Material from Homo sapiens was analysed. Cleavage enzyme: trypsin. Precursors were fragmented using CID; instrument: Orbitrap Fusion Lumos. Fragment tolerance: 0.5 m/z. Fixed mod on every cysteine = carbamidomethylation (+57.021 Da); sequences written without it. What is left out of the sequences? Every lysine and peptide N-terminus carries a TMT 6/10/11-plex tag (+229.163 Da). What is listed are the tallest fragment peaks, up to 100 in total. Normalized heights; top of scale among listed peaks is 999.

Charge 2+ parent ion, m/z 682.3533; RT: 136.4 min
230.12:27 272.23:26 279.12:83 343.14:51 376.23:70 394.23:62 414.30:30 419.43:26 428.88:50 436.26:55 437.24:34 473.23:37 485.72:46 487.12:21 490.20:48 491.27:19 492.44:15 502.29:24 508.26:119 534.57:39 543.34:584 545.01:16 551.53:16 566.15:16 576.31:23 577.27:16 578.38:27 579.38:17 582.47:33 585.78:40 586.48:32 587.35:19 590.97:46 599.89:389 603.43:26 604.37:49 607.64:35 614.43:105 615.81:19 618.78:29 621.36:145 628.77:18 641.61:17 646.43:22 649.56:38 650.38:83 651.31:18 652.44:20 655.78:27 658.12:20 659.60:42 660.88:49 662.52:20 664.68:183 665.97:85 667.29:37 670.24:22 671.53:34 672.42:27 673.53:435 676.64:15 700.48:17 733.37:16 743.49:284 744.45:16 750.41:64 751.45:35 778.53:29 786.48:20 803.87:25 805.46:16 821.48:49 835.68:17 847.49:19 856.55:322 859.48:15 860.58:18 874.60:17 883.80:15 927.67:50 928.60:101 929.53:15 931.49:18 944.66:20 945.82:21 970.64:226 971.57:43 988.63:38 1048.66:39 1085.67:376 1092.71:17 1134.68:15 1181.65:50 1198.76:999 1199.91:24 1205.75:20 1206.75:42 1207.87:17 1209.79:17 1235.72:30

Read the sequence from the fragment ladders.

The neutral mass calculated from the precursor m/z 682.3533 and charge 2+ is 1362.692 Da.

y-ion series, C-terminus onward, starting at 19.018 (water plus a proton):
y2 279.12: +260.10 = a gap that could be E + M, or F + L/I, or L/I + M(+15.99), or P + Y
y3 394.23: +115.11 = D
y4 508.26: +114.03 = N
y5 621.36: +113.10 = L/I
y6 750.41: +129.05 = E
y7 821.48: +71.07 = A
Last y -> MH+ (whole peptide): 542.22 = a gap (residues unknown)

Here is the b series, read from the N-terminus and starting from a proton (1.007):
b2 414.30: +413.29 = a gap that could be A + L/I, or P + S, after taking off the terminal +229.16
b3 543.34: +129.04 = E
b4 614.43: +71.09 = A
b5 743.49: +129.06 = E
b6 856.55: +113.06 = L/I
b7 970.64: +114.09 = N
b8 1085.67: +115.03 = D
b9 1198.76: +113.09 = L/I
The gap from the last b ion to the whole peptide (MH+, less water) is 146.93, which corresponds to perhaps F, or M(+15.99)

From these steps alone: [413.29 Da]EAELNDL[146.93 Da]. Mass does not tell L from I, so L stands for either.

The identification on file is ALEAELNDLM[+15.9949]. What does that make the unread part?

[+229.1629]-AL accounts for the 413.29 gap (calc. 413.284).
M[+15.9949] accounts for the 146.93 gap (calc. 147.035).
Calculated mass 1362.690 Da; observed 1362.692 Da.

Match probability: 0.99
Labelled peaks: y2 (279.12), y3-18 (376.23), y3 (394.23), b2 (414.30), y4-18 (490.20), y4 (508.26), b3 (543.34), a4 (586.48), y5-18 (603.43), y5-17 (604.37), b4 (614.43), y5 (621.36), p-18^2 (673.53), b5 (743.49), b5 M+1 (744.45), y6 (750.41), y6 M+1 (751.45), y7 (821.48), b6 (856.55), b7 (970.64), b7 M+1 (971.57), b8 (1085.67), b9-17 (1181.65), b9 (1198.76), b9 M+1 (1199.91)